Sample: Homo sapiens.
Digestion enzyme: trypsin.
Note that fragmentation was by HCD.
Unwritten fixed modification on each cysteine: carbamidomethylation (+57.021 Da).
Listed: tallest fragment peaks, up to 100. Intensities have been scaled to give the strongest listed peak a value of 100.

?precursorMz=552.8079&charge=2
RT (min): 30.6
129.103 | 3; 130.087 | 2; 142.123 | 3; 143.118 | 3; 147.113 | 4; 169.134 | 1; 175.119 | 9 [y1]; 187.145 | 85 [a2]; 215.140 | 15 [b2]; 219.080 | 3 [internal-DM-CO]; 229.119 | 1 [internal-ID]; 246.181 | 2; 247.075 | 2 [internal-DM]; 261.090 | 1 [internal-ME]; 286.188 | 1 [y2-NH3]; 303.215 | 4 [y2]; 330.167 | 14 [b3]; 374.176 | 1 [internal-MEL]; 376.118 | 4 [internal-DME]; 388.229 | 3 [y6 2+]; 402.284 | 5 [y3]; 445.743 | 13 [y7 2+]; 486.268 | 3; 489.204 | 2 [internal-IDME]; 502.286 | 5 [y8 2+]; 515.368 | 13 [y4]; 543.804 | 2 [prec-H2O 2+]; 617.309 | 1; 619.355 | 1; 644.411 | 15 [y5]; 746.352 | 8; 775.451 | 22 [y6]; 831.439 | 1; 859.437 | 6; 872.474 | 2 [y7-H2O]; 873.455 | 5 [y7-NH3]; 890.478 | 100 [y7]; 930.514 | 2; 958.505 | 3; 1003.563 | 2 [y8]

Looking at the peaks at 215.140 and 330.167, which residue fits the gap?
The residue mass of aspartate (D) is 115.027, which matches the gap of 115.027.

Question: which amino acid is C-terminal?
That is arginine (R).

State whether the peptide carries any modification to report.
None.

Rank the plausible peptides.
TIDMELVKR
Conf.: 0.99

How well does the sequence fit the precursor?
Theory gives m/z 552.8077; the error is then +0.3 ppm.

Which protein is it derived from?
Transforming growth factor beta-1 proprotein (TGFB1, P01137), residues 35 to 43.

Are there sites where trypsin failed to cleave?
n = 1; after K8.